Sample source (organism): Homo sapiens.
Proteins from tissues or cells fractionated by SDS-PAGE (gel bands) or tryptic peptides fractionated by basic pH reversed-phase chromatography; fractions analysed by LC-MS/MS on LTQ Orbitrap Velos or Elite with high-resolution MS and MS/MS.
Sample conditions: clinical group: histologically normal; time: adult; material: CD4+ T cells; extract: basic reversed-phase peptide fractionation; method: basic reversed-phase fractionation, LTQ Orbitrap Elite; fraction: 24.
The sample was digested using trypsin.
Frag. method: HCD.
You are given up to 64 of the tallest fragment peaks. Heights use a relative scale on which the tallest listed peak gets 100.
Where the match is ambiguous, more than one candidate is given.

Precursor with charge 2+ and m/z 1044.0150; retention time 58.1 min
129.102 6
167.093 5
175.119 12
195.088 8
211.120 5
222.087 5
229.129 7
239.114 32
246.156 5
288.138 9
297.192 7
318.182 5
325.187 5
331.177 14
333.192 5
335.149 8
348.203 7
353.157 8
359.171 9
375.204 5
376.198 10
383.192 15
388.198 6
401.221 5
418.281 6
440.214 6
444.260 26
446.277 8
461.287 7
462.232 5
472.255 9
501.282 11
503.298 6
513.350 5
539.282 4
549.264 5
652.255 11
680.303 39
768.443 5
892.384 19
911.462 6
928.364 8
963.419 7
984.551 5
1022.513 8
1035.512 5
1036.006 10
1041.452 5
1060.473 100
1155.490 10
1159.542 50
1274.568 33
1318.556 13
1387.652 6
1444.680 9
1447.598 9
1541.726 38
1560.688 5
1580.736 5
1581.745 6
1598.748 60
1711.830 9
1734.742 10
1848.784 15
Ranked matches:
1. [Carbamyl]-KGFIGPGIDVPAPDMSTGER (99%)
Mods: carbamylation on the N-terminus | Chemical formula: C90H143N25O30S | Calculated monoisotopic mass: 2086.0153 Da | Mass error: +0.1 ppm | Share of listed intensity explained: 60%
Fragment annotation: 175.12: y(1), 462.23: y(4), 549.26: y(5), 680.30: y(6), 892.38: y(8), 963.42: y(9), 1060.47: y(10), 1159.54: y(11), 1274.57: y(12), 1387.65: y(13), 1444.68: y(14), 1541.73: y(15), 1598.75: y(16), 1711.83: y(17), 229.13: b(2), 376.20: b(3), 1580.74: y(16)-H2O, 211.12: b(2)-H2O, 359.17: b(3)-NH3, 472.26: b(4)-NH3, 911.46: b(9)-NH3, 348.20: a(3), 318.18: int GFI, 325.19: int IGPG, 375.20: int GFIG, 383.19: int PGID, 1581.75: y(16)-H2O iso1